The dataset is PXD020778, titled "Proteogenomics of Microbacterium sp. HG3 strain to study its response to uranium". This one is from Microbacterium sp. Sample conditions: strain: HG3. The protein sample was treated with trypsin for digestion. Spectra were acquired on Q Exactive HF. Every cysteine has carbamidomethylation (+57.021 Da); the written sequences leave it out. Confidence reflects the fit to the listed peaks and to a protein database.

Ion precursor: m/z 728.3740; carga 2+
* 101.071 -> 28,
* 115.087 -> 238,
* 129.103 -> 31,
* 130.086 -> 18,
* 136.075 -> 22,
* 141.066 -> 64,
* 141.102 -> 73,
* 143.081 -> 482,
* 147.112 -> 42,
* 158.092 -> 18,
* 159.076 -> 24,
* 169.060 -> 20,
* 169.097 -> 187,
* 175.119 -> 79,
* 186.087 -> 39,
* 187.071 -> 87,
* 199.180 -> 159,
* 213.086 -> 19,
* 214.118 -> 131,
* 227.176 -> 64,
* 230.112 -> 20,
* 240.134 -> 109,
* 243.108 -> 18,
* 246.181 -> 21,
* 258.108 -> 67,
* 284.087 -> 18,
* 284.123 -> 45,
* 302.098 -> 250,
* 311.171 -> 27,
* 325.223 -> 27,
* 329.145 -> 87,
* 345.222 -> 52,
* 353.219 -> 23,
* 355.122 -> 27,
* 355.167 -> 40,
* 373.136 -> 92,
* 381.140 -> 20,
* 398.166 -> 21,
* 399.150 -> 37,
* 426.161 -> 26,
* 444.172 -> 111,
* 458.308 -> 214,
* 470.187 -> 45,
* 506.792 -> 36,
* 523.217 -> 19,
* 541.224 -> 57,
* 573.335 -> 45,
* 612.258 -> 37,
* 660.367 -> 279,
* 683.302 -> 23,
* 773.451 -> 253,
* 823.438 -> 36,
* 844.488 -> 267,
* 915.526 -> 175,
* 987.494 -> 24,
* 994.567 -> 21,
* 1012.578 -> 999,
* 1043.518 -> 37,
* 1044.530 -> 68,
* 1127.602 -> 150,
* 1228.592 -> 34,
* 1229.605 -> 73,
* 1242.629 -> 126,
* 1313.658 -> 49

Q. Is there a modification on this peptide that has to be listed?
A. Modifications to report: none.

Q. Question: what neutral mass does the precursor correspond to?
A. 1454.733 Da, from (m/z − 1.00728) × 2.

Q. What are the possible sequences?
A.
1) AAADDPAALSDLGLR 0.99

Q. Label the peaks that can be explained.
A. a2 115.087, int. PA-CO 141.102, b2 143.081, y1-NH3 158.092, int. AD-CO 159.076, int. PA 169.097, y1 175.119, int. AD 187.071, int. DP 213.086, b3 214.118, int. PAA 240.134, int. AAD 258.108, int. DPA 284.123, int. ADD 302.098, b4 329.145, y3 345.222, int. PAAL 353.219, int. AADD 373.136, int. ADDP 399.150, b5-H2O 426.161, b5 444.172, y4 458.308, y10 2+ 506.792, b6-H2O 523.217, b6 541.224, y5 573.335, b7 612.258, y6 660.367, b8 683.302, y7 773.451, y8 844.488, y9 915.526, y10-H2O 994.567, y10 1012.578, y11 1127.602, y12 1242.629, y13 1313.658